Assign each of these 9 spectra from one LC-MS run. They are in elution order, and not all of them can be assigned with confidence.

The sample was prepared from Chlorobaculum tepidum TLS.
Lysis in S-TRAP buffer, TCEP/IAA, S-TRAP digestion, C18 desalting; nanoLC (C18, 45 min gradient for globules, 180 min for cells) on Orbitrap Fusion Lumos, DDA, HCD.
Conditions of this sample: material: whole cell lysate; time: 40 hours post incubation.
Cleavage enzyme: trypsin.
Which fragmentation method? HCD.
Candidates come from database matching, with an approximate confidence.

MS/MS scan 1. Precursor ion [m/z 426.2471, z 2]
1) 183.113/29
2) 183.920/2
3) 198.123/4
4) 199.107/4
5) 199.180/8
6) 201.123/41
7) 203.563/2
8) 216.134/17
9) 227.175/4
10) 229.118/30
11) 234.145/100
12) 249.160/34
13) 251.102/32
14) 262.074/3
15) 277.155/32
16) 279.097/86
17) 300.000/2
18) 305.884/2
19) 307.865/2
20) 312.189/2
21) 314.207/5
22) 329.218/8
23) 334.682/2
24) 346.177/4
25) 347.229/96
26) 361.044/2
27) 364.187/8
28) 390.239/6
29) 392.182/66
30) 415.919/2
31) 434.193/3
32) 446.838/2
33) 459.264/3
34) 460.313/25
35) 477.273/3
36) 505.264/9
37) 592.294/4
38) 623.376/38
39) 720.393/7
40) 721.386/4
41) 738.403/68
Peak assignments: 199.180 (internal IL-28), 201.123 (a2), 216.134 (y2-18), 227.175 (internal IL), 229.118 (b2), 234.145 (y2), 249.160 (internal YI-28), 251.102 (internal DY-28), 277.155 (internal YI), 279.097 (internal DY), 312.189 (y5^2), 314.207 (internal ILS), 329.218 (y3-18), 347.229 (y3), 364.187 (a3), 390.239 (internal YIL), 392.182 (b3), 460.313 (y4), 477.273 (a4), 505.264 (b4), 623.376 (y5), 720.393 (y6-18), 738.403 (y6)
Peptide candidates:
* IDYILSK | high
Chemical formula: C40H66N8O12
Share of listed intensity explained: 90%
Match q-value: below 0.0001
Protein: DegT/DnrJ/EryC1/StrS family protein (CT1151, Q8KDA3)
Residues: 248-254
Order not shown by the fragments: S6-K7

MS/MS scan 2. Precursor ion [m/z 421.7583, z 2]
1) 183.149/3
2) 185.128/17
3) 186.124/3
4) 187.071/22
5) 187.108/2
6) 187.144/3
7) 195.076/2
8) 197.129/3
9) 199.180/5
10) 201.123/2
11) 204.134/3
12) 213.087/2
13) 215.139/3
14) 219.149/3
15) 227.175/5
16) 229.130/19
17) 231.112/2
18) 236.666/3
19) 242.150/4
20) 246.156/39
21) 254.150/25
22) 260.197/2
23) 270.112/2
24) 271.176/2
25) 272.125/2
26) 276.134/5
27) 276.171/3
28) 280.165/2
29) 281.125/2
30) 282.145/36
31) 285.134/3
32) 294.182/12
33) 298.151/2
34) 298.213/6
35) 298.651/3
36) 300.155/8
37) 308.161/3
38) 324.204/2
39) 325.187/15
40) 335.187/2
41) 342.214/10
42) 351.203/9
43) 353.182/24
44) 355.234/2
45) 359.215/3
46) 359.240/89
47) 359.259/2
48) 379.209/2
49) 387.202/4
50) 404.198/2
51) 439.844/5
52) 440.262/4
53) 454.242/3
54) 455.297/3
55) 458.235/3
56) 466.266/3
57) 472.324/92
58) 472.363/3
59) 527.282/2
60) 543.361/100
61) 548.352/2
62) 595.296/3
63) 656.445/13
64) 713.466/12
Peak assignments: 185.128 (internal LA), 187.071 (b2), 199.180 (internal LL-28), 227.175 (internal LL), 229.130 (y2-17), 236.666 (y4^2), 242.150 (internal GLA), 246.156 (y2), 282.145 (b3-18), 298.213 (internal LAL), 300.155 (b3), 342.214 (y3-17), 353.182 (b4-18), 355.234 (internal GLAL), 359.240 (y3), 455.297 (y4-17), 466.266 (b5-18), 472.324 (y4), 543.361 (y5), 656.445 (y6), 713.466 (y7)
Peptide candidates:
* EGLALLAR | high
Chemical formula: C37H67N11O11
Share of listed intensity explained: 76%
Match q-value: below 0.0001
Protein: 3-dehydroquinate synthase (aroB, Q8KCK9)
Residues: 287-294
Order not shown by the fragments: A7-R8

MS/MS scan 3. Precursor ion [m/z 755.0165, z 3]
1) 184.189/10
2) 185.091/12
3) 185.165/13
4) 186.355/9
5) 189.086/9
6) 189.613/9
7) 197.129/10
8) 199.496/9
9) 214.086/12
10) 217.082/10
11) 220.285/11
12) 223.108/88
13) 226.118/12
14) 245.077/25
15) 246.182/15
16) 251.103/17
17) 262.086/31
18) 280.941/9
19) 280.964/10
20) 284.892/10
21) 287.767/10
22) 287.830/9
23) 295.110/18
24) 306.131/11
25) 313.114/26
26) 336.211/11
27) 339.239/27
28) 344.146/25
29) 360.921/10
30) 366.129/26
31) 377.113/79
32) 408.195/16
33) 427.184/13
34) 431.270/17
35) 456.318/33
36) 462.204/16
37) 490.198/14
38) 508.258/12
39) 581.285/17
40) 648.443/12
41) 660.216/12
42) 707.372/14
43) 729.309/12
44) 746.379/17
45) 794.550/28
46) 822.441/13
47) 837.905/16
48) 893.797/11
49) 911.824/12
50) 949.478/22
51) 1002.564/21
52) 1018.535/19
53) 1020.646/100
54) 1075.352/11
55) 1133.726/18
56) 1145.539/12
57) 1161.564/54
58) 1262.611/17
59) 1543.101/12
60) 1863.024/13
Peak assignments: 223.108 (a2), 251.103 (b2), 344.146 (internal DEV), 366.129 (b3), 408.195 (internal IFM(ox)), 431.270 (y3), 581.285 (y10^2), 949.478 (y8), 1161.564 (y10), 1262.611 (y11)
Peptide candidates:
* SYDEVIFM(ox)TPDGQAFDQKR | fairly high
Chemical formula: C99H147N25O34S
Share of listed intensity explained: 26%
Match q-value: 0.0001
Protein: tRNA (guanine-N(1)-)-methyltransferase (trmD, Q8KD90)
Residues: 79-97
Order not shown by the fragments: S1-Y2, E4-M8, P10-D11, G12-D16, Q17-R19

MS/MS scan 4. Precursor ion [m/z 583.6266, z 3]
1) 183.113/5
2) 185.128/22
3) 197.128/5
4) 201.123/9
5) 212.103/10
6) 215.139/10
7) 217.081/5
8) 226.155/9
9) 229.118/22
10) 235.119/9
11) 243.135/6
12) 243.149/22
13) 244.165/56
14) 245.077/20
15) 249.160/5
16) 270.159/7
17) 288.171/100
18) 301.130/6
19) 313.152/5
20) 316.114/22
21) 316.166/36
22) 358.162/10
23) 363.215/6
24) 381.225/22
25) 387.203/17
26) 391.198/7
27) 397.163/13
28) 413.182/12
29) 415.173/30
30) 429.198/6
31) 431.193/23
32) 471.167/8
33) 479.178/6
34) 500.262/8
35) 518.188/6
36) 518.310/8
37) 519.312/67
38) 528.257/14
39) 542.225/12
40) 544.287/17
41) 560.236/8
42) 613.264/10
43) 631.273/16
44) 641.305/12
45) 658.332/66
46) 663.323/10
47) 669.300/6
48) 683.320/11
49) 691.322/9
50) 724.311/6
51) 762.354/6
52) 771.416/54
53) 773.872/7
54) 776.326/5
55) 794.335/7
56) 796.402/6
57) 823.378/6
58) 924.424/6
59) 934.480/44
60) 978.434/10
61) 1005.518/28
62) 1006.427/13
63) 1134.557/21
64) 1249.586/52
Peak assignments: 185.128 (b2), 387.203 (b4), 773.872 (y13-18^2), 1249.586 (y10)
Peptide candidates:
* ALAMLGM(ox)EEIAWIER | low

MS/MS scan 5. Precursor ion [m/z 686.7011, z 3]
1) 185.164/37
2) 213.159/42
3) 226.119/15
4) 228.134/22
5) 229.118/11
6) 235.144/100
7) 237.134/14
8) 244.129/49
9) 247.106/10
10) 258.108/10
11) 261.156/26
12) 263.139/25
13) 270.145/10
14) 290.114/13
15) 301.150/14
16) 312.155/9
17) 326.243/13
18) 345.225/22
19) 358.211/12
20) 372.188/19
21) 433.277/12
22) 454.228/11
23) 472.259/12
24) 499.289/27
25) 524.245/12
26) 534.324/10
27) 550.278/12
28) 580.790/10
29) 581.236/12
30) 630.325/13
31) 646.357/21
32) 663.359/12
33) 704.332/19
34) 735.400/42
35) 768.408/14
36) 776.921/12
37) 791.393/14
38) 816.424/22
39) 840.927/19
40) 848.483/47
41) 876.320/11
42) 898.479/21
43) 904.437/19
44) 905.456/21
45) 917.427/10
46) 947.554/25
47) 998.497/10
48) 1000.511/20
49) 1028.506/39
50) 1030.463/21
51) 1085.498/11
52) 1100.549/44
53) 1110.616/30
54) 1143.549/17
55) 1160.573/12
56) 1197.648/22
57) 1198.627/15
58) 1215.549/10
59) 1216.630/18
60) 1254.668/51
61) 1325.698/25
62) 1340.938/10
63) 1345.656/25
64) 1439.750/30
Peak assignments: 226.119 (internal SGV-18), 235.144 (a2), 244.129 (internal SGV), 263.139 (b2), 433.277 (y4), 534.324 (y5), 663.359 (y13^2), 735.400 (y7), 768.408 (y15-17^2), 776.921 (y15^2), 848.483 (y8), 898.479 (y18^2), 947.554 (y9), 1110.616 (y10), 1197.648 (y11), 1254.668 (y12), 1325.698 (y13), 1439.750 (y14)
Peptide candidates:
* VYSGVLNAGSYVLNSTTGKK | high
Chemical formula: C91H148N24O30
Share of listed intensity explained: 40%
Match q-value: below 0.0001
Protein: Elongation factor G (fusA-1, Q8KAG9)
Residues: 338-357
Order not shown by the fragments: V1-Y2, S3-V5, N14-S15, T17-K20

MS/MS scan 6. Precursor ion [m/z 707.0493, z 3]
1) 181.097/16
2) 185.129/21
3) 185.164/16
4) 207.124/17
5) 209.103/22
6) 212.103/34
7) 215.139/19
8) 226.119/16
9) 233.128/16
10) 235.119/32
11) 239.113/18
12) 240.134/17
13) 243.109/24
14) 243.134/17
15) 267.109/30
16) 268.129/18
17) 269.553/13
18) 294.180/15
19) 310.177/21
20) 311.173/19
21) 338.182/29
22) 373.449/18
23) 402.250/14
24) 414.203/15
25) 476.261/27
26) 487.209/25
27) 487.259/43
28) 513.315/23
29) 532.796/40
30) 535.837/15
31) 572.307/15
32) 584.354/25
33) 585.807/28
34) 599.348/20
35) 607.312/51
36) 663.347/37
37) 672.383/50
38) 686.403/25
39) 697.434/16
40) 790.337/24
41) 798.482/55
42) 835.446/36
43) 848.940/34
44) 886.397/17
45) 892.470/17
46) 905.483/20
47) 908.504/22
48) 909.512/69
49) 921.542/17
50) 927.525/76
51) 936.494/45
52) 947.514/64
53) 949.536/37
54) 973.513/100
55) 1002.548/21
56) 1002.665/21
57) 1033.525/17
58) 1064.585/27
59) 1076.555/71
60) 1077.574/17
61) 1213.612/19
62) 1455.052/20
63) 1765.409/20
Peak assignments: 310.177 (y2), 476.261 (b4), 585.807 (b10^2), 672.383 (b6), 835.446 (b7), 848.940 (b15^2), 905.483 (b16^2), 908.504 (a8), 936.494 (b8), 949.536 (y8), 973.513 (y17-17^2)
Peptide candidates:
* RGYVPVYTPHIGNIELYK | fairly high
Chemical formula: C100H151N25O26
Share of listed intensity explained: 24%
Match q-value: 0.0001
Protein: Threonine--tRNA ligase (thrS, Q8KAN0)
Residues: 299-316
Order not shown by the fragments: R1-V4, P5-V6, P9-H10, I11-E15, Y17-K18

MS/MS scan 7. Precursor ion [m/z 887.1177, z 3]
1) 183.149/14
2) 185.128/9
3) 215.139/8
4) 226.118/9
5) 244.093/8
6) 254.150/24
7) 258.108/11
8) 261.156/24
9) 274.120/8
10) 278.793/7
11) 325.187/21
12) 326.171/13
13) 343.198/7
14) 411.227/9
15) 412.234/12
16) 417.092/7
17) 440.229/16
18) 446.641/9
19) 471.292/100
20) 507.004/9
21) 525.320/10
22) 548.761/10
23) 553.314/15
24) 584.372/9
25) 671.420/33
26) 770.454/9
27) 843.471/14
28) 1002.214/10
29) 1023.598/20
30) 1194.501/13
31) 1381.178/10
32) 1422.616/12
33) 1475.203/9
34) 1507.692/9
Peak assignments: 254.150 (internal PGV), 261.156 (y2), 325.187 (internal PIN), 440.229 (internal PGVW), 471.292 (y4), 553.314 (internal PGVWI), 584.372 (y5), 770.454 (y6), 1023.598 (y9), 1194.501 (b10), 1422.616 (b12)
Peptide candidates:
* YDWSGVNKDEVEITPGVWIPINK | fairly high
Chemical formula: C123H183N29O37
Share of listed intensity explained: 52%
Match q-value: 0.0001
Protein: Ferric siderophore receptor, putative, TonB receptor family (CT1953, Q8KB41)
Residues: 563-585
Order not shown by the fragments: Y1-E10, V11-E12, I13-T14, P15-V17, P20-I21, N22-K23

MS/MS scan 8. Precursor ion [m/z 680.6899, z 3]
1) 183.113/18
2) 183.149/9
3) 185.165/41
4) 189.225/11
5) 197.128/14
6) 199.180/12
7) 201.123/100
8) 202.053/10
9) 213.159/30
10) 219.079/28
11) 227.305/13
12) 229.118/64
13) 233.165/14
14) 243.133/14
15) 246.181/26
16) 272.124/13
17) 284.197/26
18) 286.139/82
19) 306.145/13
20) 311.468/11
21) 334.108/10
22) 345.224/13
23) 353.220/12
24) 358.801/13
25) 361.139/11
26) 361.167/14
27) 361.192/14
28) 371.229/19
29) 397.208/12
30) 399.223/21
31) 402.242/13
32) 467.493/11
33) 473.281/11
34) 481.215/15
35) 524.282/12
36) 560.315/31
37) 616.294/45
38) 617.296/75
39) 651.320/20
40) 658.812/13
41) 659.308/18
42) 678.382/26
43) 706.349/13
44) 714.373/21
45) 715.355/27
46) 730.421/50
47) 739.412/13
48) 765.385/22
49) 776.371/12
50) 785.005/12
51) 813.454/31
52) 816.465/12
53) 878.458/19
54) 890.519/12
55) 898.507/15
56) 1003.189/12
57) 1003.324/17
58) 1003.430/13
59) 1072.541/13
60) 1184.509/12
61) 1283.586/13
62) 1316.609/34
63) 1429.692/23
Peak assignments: 201.123 (a2), 229.118 (b2), 246.181 (y2), 284.197 (internal LGL), 286.139 (b3), 371.229 (a4), 399.223 (b4), 658.812 (y11^2), 659.308 (y11^2 iso1), 678.382 (y6), 706.349 (y12-18^2), 715.355 (y12^2), 1072.541 (y9), 1316.609 (y11), 1429.692 (y12)
Peptide candidates:
* DLGLLVIDEEQHFGVEVK | fairly high
Chemical formula: C92H146N22O30
Share of listed intensity explained: 37%
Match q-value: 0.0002
Protein: Transcription-repair-coupling factor (mfd, Q8KEN4)
Residues: 669-686
Order not shown by the fragments: D1-L2, L5-V6, D8-E9, E10-H12, F13-E16, V17-K18

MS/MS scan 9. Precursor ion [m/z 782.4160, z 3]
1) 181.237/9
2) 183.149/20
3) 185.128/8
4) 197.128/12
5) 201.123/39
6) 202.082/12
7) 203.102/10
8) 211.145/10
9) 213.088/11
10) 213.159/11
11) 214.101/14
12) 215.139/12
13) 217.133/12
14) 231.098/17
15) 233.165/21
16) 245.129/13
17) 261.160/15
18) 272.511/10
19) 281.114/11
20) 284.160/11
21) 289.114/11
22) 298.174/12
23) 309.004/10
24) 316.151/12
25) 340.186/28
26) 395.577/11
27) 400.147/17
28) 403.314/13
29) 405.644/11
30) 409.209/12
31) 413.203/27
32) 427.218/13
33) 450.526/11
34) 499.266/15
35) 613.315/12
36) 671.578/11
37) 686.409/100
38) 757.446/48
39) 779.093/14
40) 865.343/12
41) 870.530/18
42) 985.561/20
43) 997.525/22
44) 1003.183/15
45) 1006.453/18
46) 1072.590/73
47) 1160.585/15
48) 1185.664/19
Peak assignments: 183.149 (internal PL-28), 185.128 (internal IA), 197.128 (internal LT-18), 201.123 (b2), 202.082 (internal SN), 203.102 (internal TE-28), 211.145 (internal PL), 213.088 (internal TE-18), 215.139 (internal LT), 231.098 (internal TE), 284.160 (b3-18), 289.114 (internal SSN), 316.151 (internal ISD), 340.186 (internal PLE), 413.203 (b4-18), 427.218 (internal PLES), 613.315 (b6-18), 686.409 (y6), 757.446 (y7), 870.530 (y8), 985.561 (y9), 1072.590 (y10), 1160.585 (b11), 1185.664 (y11)
Peptide candidates:
* SLTELSLSSNQISDIAPLESLK | fairly high
Chemical formula: C101H173N25O38
Share of listed intensity explained: 64%
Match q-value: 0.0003
Protein: non-specific serine/threonine protein kinase (CT1526, Q8KC98)
Residues: 196-217
Order not shown by the fragments: S1-L2, T3-Q11, P17-K22